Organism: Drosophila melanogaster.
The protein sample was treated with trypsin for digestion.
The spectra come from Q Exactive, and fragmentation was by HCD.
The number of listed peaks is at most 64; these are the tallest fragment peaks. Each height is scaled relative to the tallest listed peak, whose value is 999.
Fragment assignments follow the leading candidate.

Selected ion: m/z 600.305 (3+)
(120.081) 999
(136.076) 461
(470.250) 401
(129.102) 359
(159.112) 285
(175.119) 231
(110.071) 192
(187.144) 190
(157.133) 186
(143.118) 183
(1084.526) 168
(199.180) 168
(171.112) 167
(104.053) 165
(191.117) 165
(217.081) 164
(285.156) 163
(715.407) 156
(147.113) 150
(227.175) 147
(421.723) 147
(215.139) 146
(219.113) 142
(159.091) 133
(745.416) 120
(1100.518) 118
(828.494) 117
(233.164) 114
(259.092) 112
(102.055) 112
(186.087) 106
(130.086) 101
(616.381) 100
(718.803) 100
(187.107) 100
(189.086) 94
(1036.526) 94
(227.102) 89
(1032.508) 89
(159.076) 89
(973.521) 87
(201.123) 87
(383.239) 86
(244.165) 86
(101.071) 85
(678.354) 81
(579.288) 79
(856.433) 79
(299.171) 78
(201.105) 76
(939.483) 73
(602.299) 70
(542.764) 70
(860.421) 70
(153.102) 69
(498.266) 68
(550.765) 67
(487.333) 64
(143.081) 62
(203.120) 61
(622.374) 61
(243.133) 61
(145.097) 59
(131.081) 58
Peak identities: {"147.113": "y1 +K", "383.239": "y3 +HV", "498.266": "y4 +D", "856.433": "y7 +NML", "1084.526": "y9 +PM", "542.764": "y9^2", "171.112": "b2 +VA", "602.299": "b6", "129.102": "y1-H2O", "130.086": "y1-NH3", "153.102": "b2-H2O", "143.118": "a2", "104.053": "M immonium", "110.071": "H immonium"}
Top candidate: VAM[Oxidation]VNAIPMNMLDHVK (confidence 75%) / VAMVNAIPM[Oxidation]NMLDHVK (confidence 10%)
Protein: FACT complex subunit spt16 (dre4, Q8IRG6)
Residues: 874-889